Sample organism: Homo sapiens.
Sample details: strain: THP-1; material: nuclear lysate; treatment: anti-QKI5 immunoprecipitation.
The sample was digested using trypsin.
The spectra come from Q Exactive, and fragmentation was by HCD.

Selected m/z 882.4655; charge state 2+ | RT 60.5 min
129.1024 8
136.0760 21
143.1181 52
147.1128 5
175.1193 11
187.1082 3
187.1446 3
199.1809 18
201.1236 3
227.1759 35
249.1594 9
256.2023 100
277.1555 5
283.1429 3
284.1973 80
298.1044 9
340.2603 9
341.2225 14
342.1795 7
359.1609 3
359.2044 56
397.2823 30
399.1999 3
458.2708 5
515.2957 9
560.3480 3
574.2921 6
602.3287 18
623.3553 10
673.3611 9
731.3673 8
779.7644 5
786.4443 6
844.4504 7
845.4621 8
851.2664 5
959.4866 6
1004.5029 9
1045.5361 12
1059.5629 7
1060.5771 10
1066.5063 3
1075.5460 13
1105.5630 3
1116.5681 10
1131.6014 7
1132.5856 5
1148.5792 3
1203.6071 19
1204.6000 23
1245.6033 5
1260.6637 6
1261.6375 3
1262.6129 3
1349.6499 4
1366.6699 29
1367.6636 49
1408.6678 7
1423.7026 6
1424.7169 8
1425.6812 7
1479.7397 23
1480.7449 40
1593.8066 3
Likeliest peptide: (+57.02)-LLIYDASSLESGVPSR (0.85); else anything else (0.15)
Mods: carbamidomethylation on the N-terminus | Chemical formula: C77H126N20O27 | Precursor error: +3.6 ppm | Share of listed intensity explained: 66% | Bond coverage: 11 of 15 | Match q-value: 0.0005 | From protein: Immunoglobulin kappa variable 1D-13 (IGKV1D-13, A0A0B4J2D9) | Organism: Homo sapiens | Precursor neutral mass: 1762.916 Da | Residues the ladder does not order: D5-S8, P14-S15
What each peak is:
ion	m/z
y_1	175.1193
y_3	359.2044
y_4	458.2708
y_5	515.2957
y_6	602.3287
y_7	731.3673
y_8	844.4504
y_12	1204.6000
y_13	1367.6636
y_14	1480.7449
y_15	1593.8066
b_2	284.1973
b_3	397.2823
b_4	560.3480
y_3-NH3	342.1795
y_13-H2O	1349.6499
a_1	143.1181
a_2	256.2023
int(LI-CO)	199.1809
int(SL)	201.1236
int(LI)	227.1759
int(IY-CO)	249.1594
int(IY)	277.1555
imm(Y)	136.0760